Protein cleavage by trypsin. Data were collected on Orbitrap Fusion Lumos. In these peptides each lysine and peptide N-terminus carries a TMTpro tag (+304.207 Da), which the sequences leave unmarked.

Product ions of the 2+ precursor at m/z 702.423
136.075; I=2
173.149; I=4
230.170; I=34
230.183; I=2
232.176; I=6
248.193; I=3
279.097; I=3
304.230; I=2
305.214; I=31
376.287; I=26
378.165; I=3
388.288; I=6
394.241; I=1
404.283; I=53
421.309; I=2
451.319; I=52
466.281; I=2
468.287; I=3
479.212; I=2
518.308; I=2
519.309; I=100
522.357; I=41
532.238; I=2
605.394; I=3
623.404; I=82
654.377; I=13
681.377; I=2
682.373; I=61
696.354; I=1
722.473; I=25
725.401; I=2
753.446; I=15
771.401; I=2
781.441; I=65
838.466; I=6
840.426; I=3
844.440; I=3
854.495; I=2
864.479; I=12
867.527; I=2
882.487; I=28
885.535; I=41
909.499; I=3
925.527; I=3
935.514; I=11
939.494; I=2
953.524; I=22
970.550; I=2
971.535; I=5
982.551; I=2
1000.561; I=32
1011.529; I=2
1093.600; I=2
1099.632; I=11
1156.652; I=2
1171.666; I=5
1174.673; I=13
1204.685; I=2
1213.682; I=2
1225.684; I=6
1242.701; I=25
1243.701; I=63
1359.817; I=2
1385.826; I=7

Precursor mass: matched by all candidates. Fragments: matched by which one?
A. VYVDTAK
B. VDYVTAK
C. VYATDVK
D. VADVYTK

Final answer: B, VDYVTAK.

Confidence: 99%
Peak identities: immonium Y 136.08 | internal-DY 279.10 | intact tag 305.21 | a1+ 376.29 | internal-DYV 378.17 | b1+ 404.28 | y1+ 451.32 | internal-DYVT 479.21 | b2+ 519.31 | y2+ 522.36 | y3-H2O+ 605.39 | y3+ 623.40 | a3+ 654.38 | b3+ 682.37 | y4+ 722.47 | a4+ 753.45 | b4+ 781.44 | a5+ 854.50 | b5-H2O+ 864.48 | y5-H2O+ 867.53 | b5+ 882.49 | y5+ 885.54 | a6+ 925.53 | b6-H2O+ 935.51 | b6+ 953.52 | y6-H2O+ 982.55 | y6+ 1000.56